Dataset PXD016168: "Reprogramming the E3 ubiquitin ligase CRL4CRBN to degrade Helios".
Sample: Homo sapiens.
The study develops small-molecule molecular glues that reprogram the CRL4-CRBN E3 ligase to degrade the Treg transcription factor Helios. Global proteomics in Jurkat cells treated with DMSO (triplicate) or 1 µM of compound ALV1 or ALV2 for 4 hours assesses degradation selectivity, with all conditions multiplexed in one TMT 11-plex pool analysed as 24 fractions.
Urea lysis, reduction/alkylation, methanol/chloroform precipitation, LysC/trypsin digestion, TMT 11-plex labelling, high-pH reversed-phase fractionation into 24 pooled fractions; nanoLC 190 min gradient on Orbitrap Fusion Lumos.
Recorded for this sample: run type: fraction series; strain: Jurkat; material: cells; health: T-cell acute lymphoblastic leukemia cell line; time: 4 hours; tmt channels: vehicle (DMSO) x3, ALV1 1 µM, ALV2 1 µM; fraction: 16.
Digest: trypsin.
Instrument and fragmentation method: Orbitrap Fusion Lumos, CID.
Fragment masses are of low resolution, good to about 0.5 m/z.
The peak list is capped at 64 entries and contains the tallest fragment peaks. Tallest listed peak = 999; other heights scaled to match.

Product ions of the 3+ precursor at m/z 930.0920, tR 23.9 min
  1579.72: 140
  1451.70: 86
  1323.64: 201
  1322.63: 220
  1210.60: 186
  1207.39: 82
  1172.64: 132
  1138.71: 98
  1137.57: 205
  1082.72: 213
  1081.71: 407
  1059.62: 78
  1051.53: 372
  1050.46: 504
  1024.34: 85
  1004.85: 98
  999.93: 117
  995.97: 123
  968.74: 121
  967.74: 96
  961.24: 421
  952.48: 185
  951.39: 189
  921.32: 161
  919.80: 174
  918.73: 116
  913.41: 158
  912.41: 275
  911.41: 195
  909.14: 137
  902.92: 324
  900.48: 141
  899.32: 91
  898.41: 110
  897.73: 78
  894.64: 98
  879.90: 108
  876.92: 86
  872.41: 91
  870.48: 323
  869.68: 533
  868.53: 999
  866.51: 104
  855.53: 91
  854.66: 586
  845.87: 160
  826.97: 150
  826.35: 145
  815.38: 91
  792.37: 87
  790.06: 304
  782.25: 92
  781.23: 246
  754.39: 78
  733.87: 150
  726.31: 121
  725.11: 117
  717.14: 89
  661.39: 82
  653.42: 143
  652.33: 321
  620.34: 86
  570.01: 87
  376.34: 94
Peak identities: 376.34 is y1, 652.33 is y3, 868.53 is y5, 1081.71 is y8, 1210.60 is y9, 733.87 is y11^2, 826.35 is y13^2, 919.80 is y15^2, 999.93 is y16^2, 620.34 is b4, 951.39 is b7, 1050.46 is b8, 1137.57 is b9, 1322.63 is b11, 726.31 is b12^2, 790.06 is b13^2, 854.66 is b14^2, 911.41 is b16^2, 961.24 is b17^2, 653.42 is y3 M+1, 869.68 is y5 M+1, 1051.53 is b8 M+1, 1082.72 is y8 M+1, 1138.71 is b9 M+1, 1323.64 is b11 M+1
Proposed peptides: {"(tmt)-AGDM(ox)GNC(cam)VSGQQQEGGVSEEM(ox)K(tmt)": "confident"}
Calculated mass: 2787.2515 Da; Explained intensity: 58%; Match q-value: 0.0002; From protein: Raftlin (RFTN1, Q14699); Order taken from the database: A1-M4, G5-N6, G10-Q11, S18-E19, E20-M21